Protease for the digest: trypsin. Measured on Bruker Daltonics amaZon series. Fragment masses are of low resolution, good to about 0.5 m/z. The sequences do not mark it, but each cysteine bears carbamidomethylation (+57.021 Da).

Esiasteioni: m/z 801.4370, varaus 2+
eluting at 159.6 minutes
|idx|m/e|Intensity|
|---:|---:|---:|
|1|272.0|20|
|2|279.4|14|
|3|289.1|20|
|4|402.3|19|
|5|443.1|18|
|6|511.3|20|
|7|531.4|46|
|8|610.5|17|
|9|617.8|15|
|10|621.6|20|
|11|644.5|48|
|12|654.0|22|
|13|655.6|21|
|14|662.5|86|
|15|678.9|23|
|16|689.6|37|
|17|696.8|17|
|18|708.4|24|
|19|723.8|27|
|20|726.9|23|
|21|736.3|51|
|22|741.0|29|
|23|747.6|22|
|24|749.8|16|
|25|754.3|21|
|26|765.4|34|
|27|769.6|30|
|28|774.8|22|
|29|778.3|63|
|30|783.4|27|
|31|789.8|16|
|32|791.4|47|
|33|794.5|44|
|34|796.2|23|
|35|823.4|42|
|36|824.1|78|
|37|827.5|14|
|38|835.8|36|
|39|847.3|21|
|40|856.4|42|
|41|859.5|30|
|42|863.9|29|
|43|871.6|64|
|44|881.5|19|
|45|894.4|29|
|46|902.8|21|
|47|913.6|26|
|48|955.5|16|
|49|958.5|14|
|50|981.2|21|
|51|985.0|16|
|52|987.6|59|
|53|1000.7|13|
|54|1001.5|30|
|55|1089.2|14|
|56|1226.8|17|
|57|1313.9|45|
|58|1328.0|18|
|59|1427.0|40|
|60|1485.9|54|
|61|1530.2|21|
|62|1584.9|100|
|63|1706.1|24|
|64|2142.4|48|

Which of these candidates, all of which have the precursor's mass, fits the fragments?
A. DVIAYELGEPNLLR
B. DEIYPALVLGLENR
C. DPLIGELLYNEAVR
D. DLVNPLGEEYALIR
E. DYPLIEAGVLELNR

DYPLIEAGVLELNR, candidate E. Series b and y, matched ions: 1 for A, 8 for B, 0 for C, 0 for D and 12 for E.

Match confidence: 0.99
Fragment ions:
662.5 y12++
871.6 y8+
644.5 y5+
531.4 y4+
1313.9 b12+
859.5 b8+
402.3 y3+
1226.8 y11+
958.5 b9+
279.4 b2+
1000.7 y9+